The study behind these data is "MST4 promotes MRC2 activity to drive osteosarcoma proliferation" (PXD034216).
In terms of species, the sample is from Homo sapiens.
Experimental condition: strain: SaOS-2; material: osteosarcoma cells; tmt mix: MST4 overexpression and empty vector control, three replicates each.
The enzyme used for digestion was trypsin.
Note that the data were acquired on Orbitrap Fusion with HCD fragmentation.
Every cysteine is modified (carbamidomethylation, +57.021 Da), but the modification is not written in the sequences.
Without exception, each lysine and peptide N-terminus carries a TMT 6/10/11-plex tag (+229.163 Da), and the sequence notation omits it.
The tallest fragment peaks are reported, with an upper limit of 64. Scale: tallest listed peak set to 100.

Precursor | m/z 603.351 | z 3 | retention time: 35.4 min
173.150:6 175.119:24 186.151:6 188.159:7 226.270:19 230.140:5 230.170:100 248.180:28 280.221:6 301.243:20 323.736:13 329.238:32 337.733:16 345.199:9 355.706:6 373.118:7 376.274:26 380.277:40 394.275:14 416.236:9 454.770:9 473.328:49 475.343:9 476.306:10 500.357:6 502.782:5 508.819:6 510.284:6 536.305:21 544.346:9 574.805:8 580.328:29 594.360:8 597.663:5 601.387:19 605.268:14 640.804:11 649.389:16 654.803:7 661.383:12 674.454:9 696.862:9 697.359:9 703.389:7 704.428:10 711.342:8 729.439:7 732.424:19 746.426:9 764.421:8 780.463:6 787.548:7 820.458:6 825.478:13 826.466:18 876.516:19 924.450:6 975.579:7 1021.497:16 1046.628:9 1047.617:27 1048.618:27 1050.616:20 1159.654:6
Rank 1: KSLPCDICK
ID confidence: firm
Alternative assignments: none close
Chemical formula: C70[13C]12H141N16[15N]3O21S2
Calculated monoisotopic mass: 1807.0304 Da
Share of listed intensity explained: 29%
Backbone bonds with an ion: 7 of 8
Protein: Prosaposin (PSAP, P07602)
Location: 59-67
Protein's organism: Homo sapiens
Peptide ends: one end was not made by the enzyme
Labelled peaks: 230.170 = cleaved tag, 580.328 = b6^2, 376.274 = y1, 536.305 = y2, 337.733 = b2^2, 1021.497 = y6, 649.389 = y3, 394.275 = b3^2, 674.454 = b2, 764.421 = y4, 787.548 = b3, 924.450 = y5, 1159.654 = b6